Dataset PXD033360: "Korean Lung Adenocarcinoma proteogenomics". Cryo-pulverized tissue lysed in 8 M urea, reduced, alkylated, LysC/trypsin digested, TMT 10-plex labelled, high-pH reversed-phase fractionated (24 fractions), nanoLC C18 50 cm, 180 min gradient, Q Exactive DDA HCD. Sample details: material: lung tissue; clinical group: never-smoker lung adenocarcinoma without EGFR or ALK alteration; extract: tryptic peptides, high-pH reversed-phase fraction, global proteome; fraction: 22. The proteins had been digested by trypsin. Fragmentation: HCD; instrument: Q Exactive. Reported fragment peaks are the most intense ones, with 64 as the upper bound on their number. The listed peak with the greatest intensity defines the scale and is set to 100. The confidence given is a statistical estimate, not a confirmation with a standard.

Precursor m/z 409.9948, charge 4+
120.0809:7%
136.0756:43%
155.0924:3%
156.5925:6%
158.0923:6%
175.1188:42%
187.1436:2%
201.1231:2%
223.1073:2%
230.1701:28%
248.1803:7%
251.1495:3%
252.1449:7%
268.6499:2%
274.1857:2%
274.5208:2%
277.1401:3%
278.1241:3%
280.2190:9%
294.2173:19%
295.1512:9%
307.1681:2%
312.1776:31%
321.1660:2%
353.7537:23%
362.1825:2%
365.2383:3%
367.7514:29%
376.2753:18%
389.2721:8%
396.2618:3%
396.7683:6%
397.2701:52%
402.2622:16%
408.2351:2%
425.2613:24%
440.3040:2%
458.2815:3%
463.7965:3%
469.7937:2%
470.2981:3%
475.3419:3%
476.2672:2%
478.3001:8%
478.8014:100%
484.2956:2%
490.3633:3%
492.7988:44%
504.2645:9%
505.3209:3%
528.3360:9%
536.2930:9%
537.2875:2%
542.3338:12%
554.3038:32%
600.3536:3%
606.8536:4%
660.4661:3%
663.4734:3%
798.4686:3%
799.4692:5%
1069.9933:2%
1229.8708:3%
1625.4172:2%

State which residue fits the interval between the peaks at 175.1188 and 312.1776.
It works out to 137.0588, which fits histidine (H) (residue mass 137.0589).

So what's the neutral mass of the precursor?
That works out to 1635.950 Da: (m/z − 1.00728) × 4.

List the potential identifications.
#1 [TMT6plex]-K[TMT6plex]FSYVELHR (confidence 99%)

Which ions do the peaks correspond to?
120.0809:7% F immonium
136.0756:43% Y immonium
155.0924:3% unknown
156.5925:6% y2 2+
158.0923:6% y1-NH3
175.1188:42% y1
187.1436:2% unknown
201.1231:2% unknown
223.1073:2% unknown
230.1701:28% whole tag
248.1803:7% unknown
251.1495:3% internal LH
252.1449:7% unknown
268.6499:2% y4-H2O 2+
274.1857:2% unknown
274.5208:2% unknown
277.1401:3% unknown
278.1241:3% unknown
280.2190:9% unknown
294.2173:19% b1 2+
295.1512:9% y2-NH3
307.1681:2% unknown
312.1776:31% y2
321.1660:2% unknown
353.7537:23% unknown
362.1825:2% unknown
365.2383:3% unknown
367.7514:29% b2 2+
376.2753:18% unknown
389.2721:8% unknown
396.2618:3% unknown
396.7683:6% unknown
397.2701:52% unknown
402.2622:16% b3-H2O 2+
408.2351:2% y3-NH3
425.2613:24% y3
440.3040:2% unknown
458.2815:3% unknown
463.7965:3% unknown
469.7937:2% unknown
470.2981:3% unknown
475.3419:3% unknown
476.2672:2% unknown
478.3001:8% unknown
478.8014:100% unknown
484.2956:2% unknown
490.3633:3% unknown
492.7988:44% b4 2+
504.2645:9% unknown
505.3209:3% unknown
528.3360:9% unknown
536.2930:9% y4-H2O
537.2875:2% unknown
542.3338:12% b5 2+
554.3038:32% y4
600.3536:3% unknown
606.8536:4% b6 2+
660.4661:3% unknown
663.4734:3% unknown
798.4686:3% unknown
799.4692:5% unknown
1069.9933:2% unknown
1229.8708:3% unknown
1625.4172:2% unknown

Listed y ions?
y1, y2, y3 and y4.